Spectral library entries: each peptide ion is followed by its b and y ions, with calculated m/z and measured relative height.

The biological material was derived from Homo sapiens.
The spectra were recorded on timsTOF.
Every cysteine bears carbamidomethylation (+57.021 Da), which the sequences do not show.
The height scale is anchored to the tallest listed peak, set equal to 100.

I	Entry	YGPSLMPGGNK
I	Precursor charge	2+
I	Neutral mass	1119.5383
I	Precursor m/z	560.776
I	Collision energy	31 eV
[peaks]
318.14 / 51 [b(3)+];
318.18 / 40 [y(3)+];
375.20 / 28 [y(4)+];
472.25 / 100 [y(5)+];
603.29 / 45 [y(6)+];
649.30 / 23 [b(6)+];
716.38 / 33 [y(7)+];
803.38 / 4 [b(8)+];
803.41 / 30 [y(8)+];
860.40 / 28 [b(9)+];
900.46 / 30 [y(9)+];
957.48 / 23 [y(10)+]

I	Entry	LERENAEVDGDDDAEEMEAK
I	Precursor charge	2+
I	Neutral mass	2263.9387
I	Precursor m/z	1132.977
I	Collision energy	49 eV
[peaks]
478.23 / 59 [y(4)+];
736.32 / 45 [y(6)+];
807.36 / 79 [y(7)+];
842.40 / 64 [b(7)+];
941.47 / 100 [b(8)+];
1037.41 / 24 [y(9)+];
1056.50 / 31 [b(9)+];
1458.60 / 73 [b(13)+]

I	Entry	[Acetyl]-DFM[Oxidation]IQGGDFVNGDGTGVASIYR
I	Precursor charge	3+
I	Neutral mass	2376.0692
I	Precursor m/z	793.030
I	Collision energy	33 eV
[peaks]
338.18 / 45 [y(2)+];
433.74 / 91 [y(8)++];
451.27 / 33 [y(3)+];
519.76 / 80 [y(10)++];
538.30 / 59 [y(4)+];
609.34 / 100 [y(5)+];
708.40 / 68 [y(6)+];
765.43 / 65 [y(7)+];
866.47 / 30 [y(8)+];
923.49 / 17 [y(9)+];
1038.52 / 62 [y(10)+];
1095.54 / 43 [y(11)+]

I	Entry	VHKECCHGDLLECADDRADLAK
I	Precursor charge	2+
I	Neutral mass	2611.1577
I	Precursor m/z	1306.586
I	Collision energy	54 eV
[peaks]
365.23 / 100 [b(3)+];
673.40 / 62 [y(6)+];
788.43 / 93 [y(7)+];
951.39 / 100 [b(7)+];
1123.44 / 85 [b(9)+]

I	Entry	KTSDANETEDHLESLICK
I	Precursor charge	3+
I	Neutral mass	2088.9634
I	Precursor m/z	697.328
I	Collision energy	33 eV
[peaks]
307.14 / 55 [y(2)+];
309.15 / 37 [b(6)++];
373.67 / 100 [b(7)++];
432.21 / 84 [b(4)+];
614.76 / 99 [b(11)++];
620.34 / 74 [y(5)+];
622.30 / 72 [y(10)++];
671.30 / 67 [b(12)++];
735.82 / 73 [b(13)++];
737.35 / 57 [y(12)++];
746.33 / 89 [b(7)+];
749.39 / 70 [y(6)+];
779.34 / 63 [b(14)++];
829.89 / 70 [y(14)++];
835.88 / 66 [b(15)++];
847.38 / 56 [b(8)+];
862.47 / 76 [y(7)+];
887.40 / 96 [y(15)++];
930.92 / 97 [y(16)++];
972.44 / 79 [b(17)++];
976.42 / 57 [b(9)+];
981.44 / 73 [y(17)++];
999.53 / 39 [y(8)+];
1091.45 / 64 [b(10)+];
1114.56 / 39 [y(9)+];
1243.60 / 13 [y(10)+]

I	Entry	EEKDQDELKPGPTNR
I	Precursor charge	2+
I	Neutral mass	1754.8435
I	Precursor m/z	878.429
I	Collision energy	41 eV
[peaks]
487.26 / 21 [y(4)+];
502.21 / 57 [b(4)+];
630.27 / 68 [b(5)+];
641.34 / 97 [y(6)+];
745.30 / 100 [b(6)+];
769.43 / 38 [y(7)+];
987.43 / 11 [b(8)+];
1115.52 / 15 [b(9)+];
1126.59 / 43 [y(10)+];
1254.64 / 38 [y(11)+]

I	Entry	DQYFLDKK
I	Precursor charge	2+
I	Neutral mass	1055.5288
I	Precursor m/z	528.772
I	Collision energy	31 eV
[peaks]
244.09 / 43 [b(2)+];
275.21 / 94 [y(2)+];
390.23 / 81 [y(3)+];
407.16 / 38 [b(3)+];
503.32 / 44 [y(4)+];
554.22 / 45 [b(4)+];
650.39 / 96 [y(5)+];
667.31 / 100 [b(5)+];
813.45 / 44 [y(6)+]

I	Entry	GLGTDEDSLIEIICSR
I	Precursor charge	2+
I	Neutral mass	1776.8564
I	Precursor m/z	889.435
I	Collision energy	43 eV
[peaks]
262.15 / 16 [y(2)+];
329.18 / 17 [b(4)+];
422.18 / 68 [y(3)+];
444.21 / 20 [b(5)+];
535.27 / 41 [y(4)+];
573.25 / 16 [b(6)+];
648.35 / 57 [y(5)+];
688.28 / 16 [b(7)+];
775.31 / 15 [b(8)+];
777.39 / 100 [y(6)+];
888.39 / 19 [b(9)+];
890.48 / 48 [y(7)+];
1001.48 / 19 [b(10)+];
1003.56 / 22 [y(8)+];
1090.59 / 23 [y(9)+];
1130.52 / 9 [b(11)+];
1205.62 / 14 [y(10)+];
1243.61 / 6 [b(12)+];
1334.66 / 4 [y(11)+];
1356.69 / 9 [b(13)+];
1449.69 / 4 [y(12)+];
1607.76 / 3 [y(14)+]

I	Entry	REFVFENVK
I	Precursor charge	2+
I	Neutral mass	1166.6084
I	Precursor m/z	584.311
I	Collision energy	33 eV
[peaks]
246.18 / 63 [y(2)+];
360.22 / 37 [y(3)+];
433.22 / 44 [b(3)+];
489.27 / 42 [y(4)+];
532.29 / 30 [b(4)+];
636.34 / 52 [y(5)+];
679.36 / 100 [b(5)+];
808.40 / 44 [b(6)+];
882.47 / 26 [y(7)+];
922.44 / 76 [b(7)+];
1021.51 / 55 [b(8)+]